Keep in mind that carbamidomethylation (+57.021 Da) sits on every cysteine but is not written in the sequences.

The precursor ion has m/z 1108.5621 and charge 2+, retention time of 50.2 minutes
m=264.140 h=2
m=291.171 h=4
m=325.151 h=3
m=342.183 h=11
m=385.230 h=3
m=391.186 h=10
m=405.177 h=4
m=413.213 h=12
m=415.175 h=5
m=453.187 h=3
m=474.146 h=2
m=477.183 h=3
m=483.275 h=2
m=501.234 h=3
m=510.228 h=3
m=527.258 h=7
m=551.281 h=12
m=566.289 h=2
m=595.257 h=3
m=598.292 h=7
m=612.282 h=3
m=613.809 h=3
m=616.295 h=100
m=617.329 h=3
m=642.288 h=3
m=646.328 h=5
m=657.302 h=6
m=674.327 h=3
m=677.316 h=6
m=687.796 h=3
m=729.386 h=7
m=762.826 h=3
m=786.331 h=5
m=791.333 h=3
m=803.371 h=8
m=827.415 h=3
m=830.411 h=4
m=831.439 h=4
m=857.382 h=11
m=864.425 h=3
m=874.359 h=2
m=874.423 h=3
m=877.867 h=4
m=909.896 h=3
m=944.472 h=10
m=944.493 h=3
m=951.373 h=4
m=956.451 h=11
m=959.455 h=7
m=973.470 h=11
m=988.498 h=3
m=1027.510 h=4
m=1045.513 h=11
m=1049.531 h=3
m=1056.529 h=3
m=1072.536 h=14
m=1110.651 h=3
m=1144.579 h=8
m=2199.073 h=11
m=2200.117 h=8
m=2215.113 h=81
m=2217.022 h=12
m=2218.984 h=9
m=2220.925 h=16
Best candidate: INNANFEAVVVTNTIPQEDK
Probability correct: 99%
Molecular formula: C96H154N26O34
Observed mass: 2215.110 Da
Order taken from the database: I1-N3, A8-V9, P16-Q17, E18-K20
Ion assignments:
m=264.140 h=2 = ?
m=291.171 h=4 = ?
m=325.151 h=3 = b3-NH3
m=342.183 h=11 = b3
m=385.230 h=3 = ?
m=391.186 h=10 = y3
m=405.177 h=4 = ?
m=413.213 h=12 = b4
m=415.175 h=5 = ?
m=453.187 h=3 = ?
m=474.146 h=2 = ?
m=477.183 h=3 = ?
m=483.275 h=2 = ?
m=501.234 h=3 = y4-H2O
m=510.228 h=3 = b5-NH3
m=527.258 h=7 = b5
m=551.281 h=12 = ?
m=566.289 h=2 = ?
m=595.257 h=3 = ?
m=598.292 h=7 = y5-H2O
m=612.282 h=3 = ?
m=613.809 h=3 = y11-NH3 2+
m=616.295 h=100 = y5
m=617.329 h=3 = ?
m=642.288 h=3 = ?
m=646.328 h=5 = a6
m=657.302 h=6 = b6-NH3
m=674.327 h=3 = b6
m=677.316 h=6 = ?
m=687.796 h=3 = ?
m=729.386 h=7 = y6
m=762.826 h=3 = ?
m=786.331 h=5 = b7-NH3
m=791.333 h=3 = ?
m=803.371 h=8 = b7
m=827.415 h=3 = ?
m=830.411 h=4 = y7
m=831.439 h=4 = ?
m=857.382 h=11 = b8-NH3
m=864.425 h=3 = ?
m=874.359 h=2 = ?
m=874.423 h=3 = ?
m=877.867 h=4 = ?
m=909.896 h=3 = ?
m=944.472 h=10 = y8
m=944.493 h=3 = ?
m=951.373 h=4 = ?
m=956.451 h=11 = b9-NH3
m=959.455 h=7 = ?
m=973.470 h=11 = b9
m=988.498 h=3 = ?
m=1027.510 h=4 = y9-H2O
m=1045.513 h=11 = y9
m=1049.531 h=3 = ?
m=1056.529 h=3 = ?
m=1072.536 h=14 = b10
m=1110.651 h=3 = ?
m=1144.579 h=8 = y10
m=2199.073 h=11 = ?
m=2200.117 h=8 = ?
m=2215.113 h=81 = ?
m=2217.022 h=12 = ?
m=2218.984 h=9 = ?
m=2220.925 h=16 = ?

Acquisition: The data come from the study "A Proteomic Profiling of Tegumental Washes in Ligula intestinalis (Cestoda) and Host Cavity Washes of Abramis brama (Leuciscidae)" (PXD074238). The study characterises the host–parasite interface between Ligula intestinalis plerocercoids and their fish host, the common bream. Proteomes of tegumental washes from the parasite surface and of body cavity washes from infected and uninfected bream were compared, with each sample run in duplicate. Experimental condition: extract: PBS wash with protease inhibitors. Enzymatic digestion was performed using trypsin. MS/MS acquired on timsTOF Pro.